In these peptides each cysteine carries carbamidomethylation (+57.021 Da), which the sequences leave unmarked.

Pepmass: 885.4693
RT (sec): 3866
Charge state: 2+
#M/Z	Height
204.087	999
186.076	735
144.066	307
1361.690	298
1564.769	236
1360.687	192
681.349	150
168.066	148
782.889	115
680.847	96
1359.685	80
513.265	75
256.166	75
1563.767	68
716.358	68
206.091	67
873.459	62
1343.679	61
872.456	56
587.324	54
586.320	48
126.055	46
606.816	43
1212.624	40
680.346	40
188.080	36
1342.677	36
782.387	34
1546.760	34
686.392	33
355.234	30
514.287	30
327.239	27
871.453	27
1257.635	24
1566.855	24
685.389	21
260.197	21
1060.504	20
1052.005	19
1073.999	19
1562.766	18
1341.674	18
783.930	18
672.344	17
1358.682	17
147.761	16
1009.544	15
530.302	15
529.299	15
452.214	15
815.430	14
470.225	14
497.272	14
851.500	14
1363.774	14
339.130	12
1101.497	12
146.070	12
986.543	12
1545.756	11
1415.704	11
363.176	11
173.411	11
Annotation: -
Best candidate: no confident match

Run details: Organism of origin: Homo sapiens. The sample: strain: OVCAR-3; material: secretome (conditioned culture medium); genotype: COSMC knockout (SimpleCell); medium: RPMI 1640 with 10% fetal calf serum; health: ovarian cancer; extract: VVA lectin weak affinity chromatography Tn-glycopeptide enrichment. The protease used was trypsin. MS instrument: Orbitrap Fusion | fragmentation: HCD.